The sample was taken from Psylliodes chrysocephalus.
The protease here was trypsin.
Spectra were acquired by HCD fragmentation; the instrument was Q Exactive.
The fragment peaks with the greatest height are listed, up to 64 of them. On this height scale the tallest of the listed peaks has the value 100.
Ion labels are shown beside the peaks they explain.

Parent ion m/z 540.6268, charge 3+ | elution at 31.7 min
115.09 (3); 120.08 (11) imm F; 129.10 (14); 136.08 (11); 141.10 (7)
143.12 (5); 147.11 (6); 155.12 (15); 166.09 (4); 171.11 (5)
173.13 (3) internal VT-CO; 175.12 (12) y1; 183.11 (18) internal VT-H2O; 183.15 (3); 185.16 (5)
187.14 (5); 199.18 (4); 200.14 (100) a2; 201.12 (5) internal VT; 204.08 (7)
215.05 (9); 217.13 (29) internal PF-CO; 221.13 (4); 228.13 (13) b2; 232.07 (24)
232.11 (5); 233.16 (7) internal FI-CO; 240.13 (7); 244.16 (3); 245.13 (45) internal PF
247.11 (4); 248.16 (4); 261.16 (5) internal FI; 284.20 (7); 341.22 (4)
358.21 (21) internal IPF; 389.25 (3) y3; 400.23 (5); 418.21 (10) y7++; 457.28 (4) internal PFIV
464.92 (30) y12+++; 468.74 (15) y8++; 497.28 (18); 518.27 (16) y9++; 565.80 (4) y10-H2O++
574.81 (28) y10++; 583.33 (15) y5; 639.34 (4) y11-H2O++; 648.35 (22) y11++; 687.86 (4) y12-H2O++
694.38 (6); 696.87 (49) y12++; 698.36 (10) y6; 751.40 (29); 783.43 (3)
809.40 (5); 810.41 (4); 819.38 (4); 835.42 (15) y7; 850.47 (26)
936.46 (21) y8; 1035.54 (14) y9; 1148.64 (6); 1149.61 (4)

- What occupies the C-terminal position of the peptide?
  Arginine (R).

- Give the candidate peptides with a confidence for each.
  #1 NIPFIVTHDGHTLR (prob. 0.99)